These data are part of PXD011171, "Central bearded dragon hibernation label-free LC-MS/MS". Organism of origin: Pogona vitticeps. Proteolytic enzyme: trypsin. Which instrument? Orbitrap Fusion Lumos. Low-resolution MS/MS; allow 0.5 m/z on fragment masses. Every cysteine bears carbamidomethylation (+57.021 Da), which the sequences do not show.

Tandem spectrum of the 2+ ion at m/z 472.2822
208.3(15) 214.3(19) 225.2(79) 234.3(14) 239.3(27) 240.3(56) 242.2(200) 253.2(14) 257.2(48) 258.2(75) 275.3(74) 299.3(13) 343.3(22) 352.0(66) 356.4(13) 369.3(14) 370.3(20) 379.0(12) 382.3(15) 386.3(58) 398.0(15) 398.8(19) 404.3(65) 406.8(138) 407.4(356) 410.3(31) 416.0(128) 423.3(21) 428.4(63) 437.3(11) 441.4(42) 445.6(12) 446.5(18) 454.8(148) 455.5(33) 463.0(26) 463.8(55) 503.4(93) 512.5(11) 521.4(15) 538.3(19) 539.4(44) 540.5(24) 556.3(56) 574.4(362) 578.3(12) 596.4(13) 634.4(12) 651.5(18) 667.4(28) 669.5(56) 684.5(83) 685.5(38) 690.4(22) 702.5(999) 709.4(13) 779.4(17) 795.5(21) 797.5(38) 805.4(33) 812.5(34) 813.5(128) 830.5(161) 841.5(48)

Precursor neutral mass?
942.550 Da, from (m/z − 1.00728) × 2.

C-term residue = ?
It is lysine (K).

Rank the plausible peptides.
IQKAVEQK
P(correct): 0.99

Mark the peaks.
275.3 (y2) | 404.3 (y3) | 503.4 (y4) | 574.4 (y5) | 702.5 (y6) | 830.5 (y7) | 416.0 (y7^2) | 242.2 (b2) | 370.3 (b3) | 441.4 (b4) | 540.5 (b5) | 669.5 (b6) | 797.5 (b7) | 257.2 (y2-H2O) | 258.2 (y2-NH3) | 386.3 (y3-H2O) | 556.3 (y5-H2O) | 684.5 (y6-H2O) | 812.5 (y7-H2O) | 813.5 (y7-NH3) | 406.8 (y7-H2O^2) | 225.2 (b2-NH3) | 423.3 (b4-H2O)

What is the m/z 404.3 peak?
Ion: y3. m/z: 404.3. Corresponds to the last 3 residues (EQK), charge 1+.